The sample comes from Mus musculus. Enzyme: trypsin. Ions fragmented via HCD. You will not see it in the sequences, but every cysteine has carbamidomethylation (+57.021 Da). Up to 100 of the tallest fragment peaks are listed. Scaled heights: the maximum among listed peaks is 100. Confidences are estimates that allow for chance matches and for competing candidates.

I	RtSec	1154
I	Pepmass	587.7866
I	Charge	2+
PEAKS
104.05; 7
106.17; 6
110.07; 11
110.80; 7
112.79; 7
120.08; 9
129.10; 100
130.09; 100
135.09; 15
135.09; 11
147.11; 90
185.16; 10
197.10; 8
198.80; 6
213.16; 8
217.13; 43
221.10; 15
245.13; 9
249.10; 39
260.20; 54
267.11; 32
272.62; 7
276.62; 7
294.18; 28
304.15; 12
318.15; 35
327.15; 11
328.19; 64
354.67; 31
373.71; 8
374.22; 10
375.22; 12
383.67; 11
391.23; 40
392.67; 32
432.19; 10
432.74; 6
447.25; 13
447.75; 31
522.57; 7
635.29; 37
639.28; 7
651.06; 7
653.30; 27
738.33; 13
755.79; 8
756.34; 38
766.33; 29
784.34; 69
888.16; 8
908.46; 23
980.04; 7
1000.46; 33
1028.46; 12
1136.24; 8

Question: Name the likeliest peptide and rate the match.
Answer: EHTREMPFK (prob. 0.98)

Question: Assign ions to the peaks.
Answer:
104.05	imm. M
110.07	imm. H
120.08	imm. F
129.10	y1-H2O+
130.09	y1-NH3+
147.11	y1+
217.13	int PF-CO
245.13	int PF
249.10	b2-H2O+
267.11	b2+
294.18	y2+
318.15	b5-H2O++
327.15	b5++
383.67	b6-H2O++
391.23	y3+
392.67	b6++
432.19	b7-H2O++
635.29	b5-H2O+
653.30	b5+
756.34	a6+
766.33	b6-H2O+
784.34	b6+
908.46	y7+
1000.46	a8+
1028.46	b8+

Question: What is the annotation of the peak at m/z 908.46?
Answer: Ion y7+ is the peak at m/z 908.46: the last 7 residues (TREMPFK), charge 1+.